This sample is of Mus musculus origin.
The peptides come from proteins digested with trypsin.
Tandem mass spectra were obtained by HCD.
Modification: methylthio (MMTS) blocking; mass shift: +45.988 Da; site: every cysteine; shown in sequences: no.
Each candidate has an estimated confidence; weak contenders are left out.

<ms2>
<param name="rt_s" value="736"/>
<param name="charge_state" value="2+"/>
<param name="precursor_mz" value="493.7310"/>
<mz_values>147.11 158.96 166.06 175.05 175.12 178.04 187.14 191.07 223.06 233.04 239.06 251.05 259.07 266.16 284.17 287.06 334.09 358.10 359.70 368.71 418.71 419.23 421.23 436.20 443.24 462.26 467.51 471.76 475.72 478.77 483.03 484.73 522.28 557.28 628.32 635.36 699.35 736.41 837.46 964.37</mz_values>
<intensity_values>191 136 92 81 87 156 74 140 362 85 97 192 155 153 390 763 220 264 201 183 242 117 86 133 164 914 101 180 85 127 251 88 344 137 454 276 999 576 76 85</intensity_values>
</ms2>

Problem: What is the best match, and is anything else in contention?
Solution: CTTLTHHK
Confidence: firm, 99%

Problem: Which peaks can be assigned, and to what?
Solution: 147.11 [y1]; 284.17 [y2]; 421.23 [y3]; 522.28 [y4]; 635.36 [y5]; 736.41 [y6]; 368.71 [y6^2]; 837.46 [y7]; 419.23 [y7^2]; 251.05 [b2]; 266.16 [y2-18]; 359.70 [y6-18^2]; 233.04 [b2-18]; 334.09 [b3-18]; 223.06 [a2]
Likely also present: CHAANPNGR, charge 2, m/z 493.21; its peaks: 175.12 [y1]; 287.06 [b2]; 358.10 [b3]; 443.24 [y4]; 557.28 [y5]; 628.32 [y6]; 699.35 [y7]